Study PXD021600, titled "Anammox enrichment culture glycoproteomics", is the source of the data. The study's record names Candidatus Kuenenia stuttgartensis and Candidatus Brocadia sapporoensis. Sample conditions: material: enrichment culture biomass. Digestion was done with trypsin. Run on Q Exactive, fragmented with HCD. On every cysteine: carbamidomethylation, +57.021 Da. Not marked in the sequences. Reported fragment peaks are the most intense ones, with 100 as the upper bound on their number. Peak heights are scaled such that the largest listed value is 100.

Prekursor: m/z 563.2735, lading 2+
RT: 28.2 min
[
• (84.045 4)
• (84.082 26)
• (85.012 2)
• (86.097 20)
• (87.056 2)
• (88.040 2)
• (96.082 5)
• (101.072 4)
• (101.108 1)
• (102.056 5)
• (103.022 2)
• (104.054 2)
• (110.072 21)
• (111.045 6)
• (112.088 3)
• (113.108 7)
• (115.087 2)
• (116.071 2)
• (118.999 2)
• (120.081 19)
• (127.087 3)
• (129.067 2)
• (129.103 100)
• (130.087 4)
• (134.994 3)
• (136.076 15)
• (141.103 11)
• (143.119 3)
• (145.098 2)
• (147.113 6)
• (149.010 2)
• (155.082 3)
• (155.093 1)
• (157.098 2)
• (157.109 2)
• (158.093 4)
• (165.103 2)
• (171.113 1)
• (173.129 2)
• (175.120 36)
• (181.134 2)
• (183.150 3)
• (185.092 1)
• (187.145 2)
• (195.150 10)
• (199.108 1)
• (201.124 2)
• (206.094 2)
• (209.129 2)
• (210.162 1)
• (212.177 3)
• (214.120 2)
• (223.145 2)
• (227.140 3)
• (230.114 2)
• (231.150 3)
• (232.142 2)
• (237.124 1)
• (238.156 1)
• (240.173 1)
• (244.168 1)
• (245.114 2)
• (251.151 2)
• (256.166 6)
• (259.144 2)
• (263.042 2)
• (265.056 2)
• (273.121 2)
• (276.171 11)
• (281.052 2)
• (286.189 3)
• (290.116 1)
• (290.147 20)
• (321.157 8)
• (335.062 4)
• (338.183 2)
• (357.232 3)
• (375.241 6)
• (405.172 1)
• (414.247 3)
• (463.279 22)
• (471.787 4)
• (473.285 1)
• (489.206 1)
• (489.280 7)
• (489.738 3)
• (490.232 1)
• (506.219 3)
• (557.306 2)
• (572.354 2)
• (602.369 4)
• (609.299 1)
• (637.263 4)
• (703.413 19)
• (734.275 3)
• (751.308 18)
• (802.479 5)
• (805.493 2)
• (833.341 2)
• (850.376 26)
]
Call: FKVNMTDDR
Probability: 99%
Mods: none
Theoretical neutral mass: 1124.5284 Da
Mass error: +3.6 ppm
Bonds covered: 8 of 8
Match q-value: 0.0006
Precursor neutral mass: 1124.532 Da
Stretches of unproven order: none
Annotation:
imm. K-17: 84.08
imm. N: 87.06
imm. D: 88.04
imm. K: 101.11
imm. M: 104.05
imm. R-17: 112.09
imm. F: 120.08
y1-18: 157.11
y1-17: 158.09
y1: 175.12
b2-17: 259.14
y2-17: 273.12
b2: 276.17
y2: 290.15
b3-18: 357.23
b3: 375.24
y3: 405.17
b4: 489.28
y8^2: 489.74
y4: 506.22
y5: 637.26
y6-17: 734.28
y6: 751.31
y7-17: 833.34
y7: 850.38